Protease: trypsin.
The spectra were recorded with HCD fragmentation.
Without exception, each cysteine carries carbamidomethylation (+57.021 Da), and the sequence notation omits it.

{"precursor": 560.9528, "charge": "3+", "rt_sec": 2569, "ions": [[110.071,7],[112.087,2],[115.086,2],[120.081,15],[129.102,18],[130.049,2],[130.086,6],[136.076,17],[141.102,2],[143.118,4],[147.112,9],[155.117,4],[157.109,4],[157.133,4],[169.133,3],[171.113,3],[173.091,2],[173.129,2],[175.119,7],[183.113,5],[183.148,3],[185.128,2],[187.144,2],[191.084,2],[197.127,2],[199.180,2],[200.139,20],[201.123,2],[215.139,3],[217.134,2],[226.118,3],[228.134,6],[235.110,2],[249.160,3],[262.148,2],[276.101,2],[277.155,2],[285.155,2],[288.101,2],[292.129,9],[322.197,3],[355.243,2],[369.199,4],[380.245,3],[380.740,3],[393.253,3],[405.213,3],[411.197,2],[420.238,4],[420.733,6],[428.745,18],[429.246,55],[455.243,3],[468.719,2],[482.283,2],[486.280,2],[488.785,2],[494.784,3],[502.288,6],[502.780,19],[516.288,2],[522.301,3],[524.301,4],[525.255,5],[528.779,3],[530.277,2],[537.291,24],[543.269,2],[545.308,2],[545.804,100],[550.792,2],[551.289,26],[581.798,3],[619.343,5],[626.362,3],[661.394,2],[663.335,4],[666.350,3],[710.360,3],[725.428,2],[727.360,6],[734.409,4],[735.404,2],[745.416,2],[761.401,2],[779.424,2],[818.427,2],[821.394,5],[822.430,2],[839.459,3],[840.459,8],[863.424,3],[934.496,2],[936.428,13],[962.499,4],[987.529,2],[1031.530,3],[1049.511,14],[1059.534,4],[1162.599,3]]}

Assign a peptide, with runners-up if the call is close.
NLGAYIIDSDHLGHR, 99%

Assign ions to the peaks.
imm H (110.071) | imm R-NH3 (112.087) | imm Y (136.076) | y1-H2O (157.109) | y1 (175.119) | a2 (200.139) | b2 (228.134) | b3 (285.155) | int. GAY (292.129) | y3 (369.199) | int. LGAY (405.213) | y7²⁺ (411.197) | y8²⁺ (468.719) | y4 (482.283) | y9²⁺ (525.255) | y10²⁺ (581.798) | y5 (619.343) | y11²⁺ (663.335) | y13²⁺ (727.360) | b7 (745.416) | y7 (821.394) | y8 (936.428) | y9 (1049.511) | y10 (1162.599)

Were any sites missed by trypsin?
No.

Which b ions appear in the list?
b2, b3 and b7.

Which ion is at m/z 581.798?
m/z 581.798 = y10²⁺; the last 10 residues (IIDSDHLGHR), charge 2+.

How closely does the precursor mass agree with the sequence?
Using the theoretical m/z of 560.9533, one obtains an error of -0.8 ppm.